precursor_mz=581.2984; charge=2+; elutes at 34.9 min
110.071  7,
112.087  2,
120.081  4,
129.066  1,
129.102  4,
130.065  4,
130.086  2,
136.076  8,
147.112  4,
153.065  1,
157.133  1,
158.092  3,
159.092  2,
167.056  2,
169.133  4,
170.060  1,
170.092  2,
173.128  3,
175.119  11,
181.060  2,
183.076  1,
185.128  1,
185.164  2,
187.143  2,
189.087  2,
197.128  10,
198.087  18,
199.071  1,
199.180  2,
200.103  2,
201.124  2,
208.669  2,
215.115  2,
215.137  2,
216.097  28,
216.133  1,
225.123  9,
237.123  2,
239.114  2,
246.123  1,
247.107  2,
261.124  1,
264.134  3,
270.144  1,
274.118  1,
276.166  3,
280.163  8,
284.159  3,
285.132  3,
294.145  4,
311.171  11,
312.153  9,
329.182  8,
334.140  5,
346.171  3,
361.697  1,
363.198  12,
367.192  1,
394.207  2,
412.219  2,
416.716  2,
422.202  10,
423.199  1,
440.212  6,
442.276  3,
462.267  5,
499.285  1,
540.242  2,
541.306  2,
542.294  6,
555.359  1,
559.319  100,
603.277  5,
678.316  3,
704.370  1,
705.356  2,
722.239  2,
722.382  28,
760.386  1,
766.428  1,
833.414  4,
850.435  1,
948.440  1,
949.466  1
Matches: {"[Gln->pyro-Glu]-QLSQYPVSTR": 0.99}
PTMs: cyclisation to pyroglutamate on the N-terminus
Chemical formula: C51H80N14O17
Calculated monoisotopic mass: 1160.5826 Da
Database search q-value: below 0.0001
Order not shown by the fragments: Q1-L2
Fragment ions:
* 112.087 = imm(R-NH3)
* 136.076 = imm(Y)
* 158.092 = y1-NH3
* 173.128 = internal-LS-CO
* 175.119 = y1
* 189.087 = internal-ST
* 197.128 = a2
* 198.087 = internal-SQ-H2O
* 201.124 = internal-LS
* 216.097 = internal-SQ
* 225.123 = b2
* 261.124 = internal-YP
* 276.166 = y2
* 280.163 = y5^2+
* 284.159 = a3
* 294.145 = b3-H2O
* 311.171 = internal-LSQ-H2O
* 312.153 = b3
* 329.182 = internal-LSQ
* 346.171 = y3-NH3
* 361.697 = y6^2+
* 363.198 = y3
* 412.219 = a4
* 416.716 = y7-H2O^2+
* 422.202 = b4-H2O
* 440.212 = b4
* 462.267 = y4
* 541.306 = y5-H2O
* 542.294 = y5-NH3
* 559.319 = y5
* 603.277 = b5
* 704.370 = y6-H2O
* 705.356 = y6-NH3
* 722.382 = y6
* 833.414 = y7-NH3
* 850.435 = y7

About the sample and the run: Digested with trypsin. Acquisition: HCD on Q Exactive.